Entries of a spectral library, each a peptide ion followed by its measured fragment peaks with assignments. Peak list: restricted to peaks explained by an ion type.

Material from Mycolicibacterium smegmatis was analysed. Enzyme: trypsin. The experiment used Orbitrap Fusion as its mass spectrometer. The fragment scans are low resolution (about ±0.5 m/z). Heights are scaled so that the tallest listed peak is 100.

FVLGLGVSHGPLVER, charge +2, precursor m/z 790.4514
175.15 52 y1
219.24 75 a2
247.17 42 b2
417.28 21 b4
447.81 18 y8++
526.05 30 y10++
582.40 22 y11++
610.88 55 y12++
658.51 29 y13-H2O++ or a7
667.47 61 y13++
670.43 46 y6
807.65 30 y7
894.50 65 y8
895.59 24 y8 isotope
993.64 24 y9
1050.56 100 y10
1051.62 23 y10 isotope
1163.64 23 y11
1220.68 48 y12
1333.75 27 y13
Chance of being right: 0.99

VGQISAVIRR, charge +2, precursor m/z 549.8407
129.14 39 a2
157.05 35 b2
175.08 100 y1
257.14 13 a3
285.15 95 b3
408.04 17 y7++
444.36 17 y3
472.02 32 y8++
500.37 64 y9++
543.44 19 y4
597.31 19 y5-NH3
614.40 20 y5
684.42 73 y6-NH3
685.40 18 y6-NH3 isotope
701.51 57 y6
702.51 23 y6 isotope
814.46 21 y7
924.56 23 b9
942.53 24 y8
Chance of being right: 0.99

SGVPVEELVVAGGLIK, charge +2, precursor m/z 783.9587
129.12 39 y1-H2O
226.07 35 b3-H2O
244.13 35 b3
341.19 36 b4
487.40 43 y5
558.25 58 y6
657.51 72 y7
658.38 37 y7 isotope
662.40 55 y13++
756.51 98 y8
869.50 67 y9
991.60 36 b10-H2O
998.69 52 y10
1127.69 100 y11
1128.69 52 y11 isotope
1226.76 35 y12
1323.77 55 y13
Chance of being right: 0.99

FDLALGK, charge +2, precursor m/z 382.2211
129.10 32 y1-H2O
147.14 26 y1
204.14 100 y2
235.15 26 a2
263.08 16 b2
300.16 36 y3-NH3 or y6-H2O++
317.23 49 y3
388.26 27 y4
389.28 4 y4 isotope
501.38 16 y5
616.35 12 y6
Chance of being right: 0.99